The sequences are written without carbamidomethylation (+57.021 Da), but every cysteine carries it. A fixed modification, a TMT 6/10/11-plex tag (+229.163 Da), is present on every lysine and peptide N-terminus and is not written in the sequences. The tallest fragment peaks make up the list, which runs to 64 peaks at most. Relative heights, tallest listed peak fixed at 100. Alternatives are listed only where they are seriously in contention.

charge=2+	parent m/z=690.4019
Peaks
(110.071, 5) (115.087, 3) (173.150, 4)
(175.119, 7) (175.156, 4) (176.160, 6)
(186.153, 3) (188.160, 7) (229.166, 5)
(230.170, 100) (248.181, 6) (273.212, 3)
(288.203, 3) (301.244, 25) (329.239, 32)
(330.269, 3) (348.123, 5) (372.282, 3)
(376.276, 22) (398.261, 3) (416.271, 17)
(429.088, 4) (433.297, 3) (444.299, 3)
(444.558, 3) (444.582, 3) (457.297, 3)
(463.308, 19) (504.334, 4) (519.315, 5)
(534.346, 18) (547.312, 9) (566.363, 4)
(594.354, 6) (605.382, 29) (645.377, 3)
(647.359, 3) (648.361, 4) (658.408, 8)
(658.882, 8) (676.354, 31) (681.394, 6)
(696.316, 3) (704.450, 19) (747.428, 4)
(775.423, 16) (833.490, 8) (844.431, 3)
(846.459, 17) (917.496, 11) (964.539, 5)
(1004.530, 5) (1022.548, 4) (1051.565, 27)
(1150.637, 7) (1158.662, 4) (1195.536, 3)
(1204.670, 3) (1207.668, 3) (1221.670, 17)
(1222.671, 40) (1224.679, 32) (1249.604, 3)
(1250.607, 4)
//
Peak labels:
ion	m/z
tag ion	230.17
b1	329.24
b4	676.35
y4	605.38
y8	1051.57
a1	301.24
y1	376.28
y2	463.31
y5	704.45
y3	534.35
b2	416.27
b6	846.46
b5	775.42
b7	917.50
b3	547.31
y6	833.49
prec-H2O^2	681.39
b8	1004.53
y7	964.54
a3	519.32
int(SME)	348.12
a4	648.36
a5	747.43
b2-H2O	398.26
Best hit: VSMEVAASK (99%)
Theoretical neutral mass: 1378.7896 Da
Error: -0.2 ppm
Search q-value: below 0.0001
Source protein: 1-acylglycerol-3-phosphate O-acyltransferase 3 (Predicted), isoform CRA_b (Agpat3, A6JK33)
Location: 187-195
Taxon: Rattus norvegicus
Precursor neutral mass: 1378.789 Da
Order taken from the database: none

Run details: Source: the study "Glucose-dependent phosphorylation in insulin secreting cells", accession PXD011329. The sample was taken from Rattus norvegicus. Conditions of this sample: strain: INS-1E; material: cell lysate; medium: Krebs-Ringer bicarbonate HEPES buffer; multiplexed conditions: high glucose 16.7 mM and low glucose 2.5 mM at 5, 30 and 60 min. Digestion enzyme: trypsin. Measurements were performed with LTQ Orbitrap Elite as the instrument.